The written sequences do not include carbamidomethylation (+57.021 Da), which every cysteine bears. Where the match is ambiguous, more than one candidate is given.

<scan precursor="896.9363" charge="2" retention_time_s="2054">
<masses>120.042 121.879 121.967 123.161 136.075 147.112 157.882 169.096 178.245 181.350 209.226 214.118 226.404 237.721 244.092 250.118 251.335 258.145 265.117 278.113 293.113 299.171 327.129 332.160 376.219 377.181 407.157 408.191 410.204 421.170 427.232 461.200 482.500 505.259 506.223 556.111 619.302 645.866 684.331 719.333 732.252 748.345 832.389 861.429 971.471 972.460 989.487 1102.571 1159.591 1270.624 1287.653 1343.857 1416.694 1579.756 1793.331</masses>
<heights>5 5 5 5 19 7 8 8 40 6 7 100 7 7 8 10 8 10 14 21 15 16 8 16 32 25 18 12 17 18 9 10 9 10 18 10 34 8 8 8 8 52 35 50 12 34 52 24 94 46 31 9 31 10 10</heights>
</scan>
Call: VNYEQGIQLENETQK - near certain
PTMs: none; Formula: C76H121N21O29; Monoisotopic mass: 1791.8639 Da; Precursor mass error: -3.3 ppm; Explained intensity: 71%; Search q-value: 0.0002; Observed mass: 1791.858 Da; Residues the ladder does not order: V1-N2, T13-Q14
Fragment assignments:
- b2, 214.118
- y10, 1159.591
- y8, 989.487
- y6, 748.345
- y7, 861.429
- y5, 619.302
- y8-NH3, 972.460
- y3, 376.219
- y12, 1416.694
- y11, 1287.653
- b3, 377.181
- y9, 1102.571
- int(NY), 278.113
- Imm-Y, 136.075
- int(YEQ), 421.170
- b4, 506.223
- int(NYE), 407.157
- int(QGI), 299.171
- int(YE), 293.113
- int(YE-CO), 265.117
- y8-H2O, 971.471
- int(NY-CO), 250.118
- y2-NH3, 258.145
- y4, 505.259
- y13, 1579.756
- int(QGIQ), 427.232
- int(EN), 244.092
- y1, 147.112

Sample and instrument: Taxonomy: Prevotella intermedia ATCC 25611 = DSM 20706. Sample conditions: strain: ATCC 25611; medium: brain-heart infusion and tryptic soy broth with hemin, vitamin K and cysteine; time: 24 h growth. Enzymatic digestion was performed using trypsin. Instrument and fragmentation method: Orbitrap Fusion Lumos, HCD.